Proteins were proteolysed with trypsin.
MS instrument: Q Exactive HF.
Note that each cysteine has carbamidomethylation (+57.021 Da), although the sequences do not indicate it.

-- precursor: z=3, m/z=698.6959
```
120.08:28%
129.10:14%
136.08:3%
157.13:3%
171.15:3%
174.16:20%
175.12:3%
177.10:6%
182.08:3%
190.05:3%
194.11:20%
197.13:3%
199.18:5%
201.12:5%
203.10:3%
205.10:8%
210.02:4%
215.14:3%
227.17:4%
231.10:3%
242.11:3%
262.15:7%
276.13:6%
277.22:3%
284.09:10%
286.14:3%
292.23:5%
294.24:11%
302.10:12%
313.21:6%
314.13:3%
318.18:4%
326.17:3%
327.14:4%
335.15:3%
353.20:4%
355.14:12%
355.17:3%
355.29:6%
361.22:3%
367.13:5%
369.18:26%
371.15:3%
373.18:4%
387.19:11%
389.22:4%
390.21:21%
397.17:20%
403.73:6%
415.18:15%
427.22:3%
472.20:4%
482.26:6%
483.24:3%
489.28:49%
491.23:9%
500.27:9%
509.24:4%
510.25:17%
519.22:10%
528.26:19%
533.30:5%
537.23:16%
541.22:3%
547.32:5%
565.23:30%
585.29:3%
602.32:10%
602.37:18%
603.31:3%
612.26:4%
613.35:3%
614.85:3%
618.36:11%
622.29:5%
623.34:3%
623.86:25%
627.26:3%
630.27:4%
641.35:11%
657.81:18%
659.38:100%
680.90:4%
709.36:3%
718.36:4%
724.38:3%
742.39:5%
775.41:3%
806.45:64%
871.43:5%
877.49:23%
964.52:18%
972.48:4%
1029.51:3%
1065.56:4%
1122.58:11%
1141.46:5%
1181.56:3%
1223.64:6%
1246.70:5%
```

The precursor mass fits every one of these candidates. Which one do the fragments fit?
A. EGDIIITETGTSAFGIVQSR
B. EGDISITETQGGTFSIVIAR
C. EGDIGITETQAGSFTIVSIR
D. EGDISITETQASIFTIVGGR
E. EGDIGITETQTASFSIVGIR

EGDIIITETGTSAFGIVQSR, candidate A. Counting the matched b and y ions gives 21 for A, 3 for B, 5 for C, 4 for D and 5 for E.

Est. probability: 99%
Fragment assignments: y1 = 175.12, y2 = 262.15, y3 = 390.21, y4 = 489.28, y5 = 602.37, y6 = 659.38, y7 = 806.45, y7++ = 403.73, y8 = 877.49, y9 = 964.52, y10 = 1065.56, y11 = 1122.58, y12 = 1223.64, b3 = 302.10, b4 = 415.18, b5 = 528.26, b6 = 641.35, b7 = 742.39, b8 = 871.43, b9 = 972.48, b10 = 1029.51, y3-NH3 = 373.18, y12-H2O++ = 603.31, y14-H2O++ = 718.36, b3-H2O = 284.09, b4-H2O = 397.17, b5-H2O = 510.25, b6-H2O = 623.34, b7-H2O = 724.38, a4 = 387.19, a5 = 500.27, a6 = 613.35, int. FG-CO = 177.10, int. IT-H2O = 197.13, int. II-CO = 199.18, int. TE-CO = 203.10, int. FG = 205.10, int. IT = 215.14, int. II = 227.17, int. TE = 231.10, int. AFG = 276.13, int. GDI = 286.14, int. FGI = 318.18, int. AFGI = 389.22, imm. F = 120.08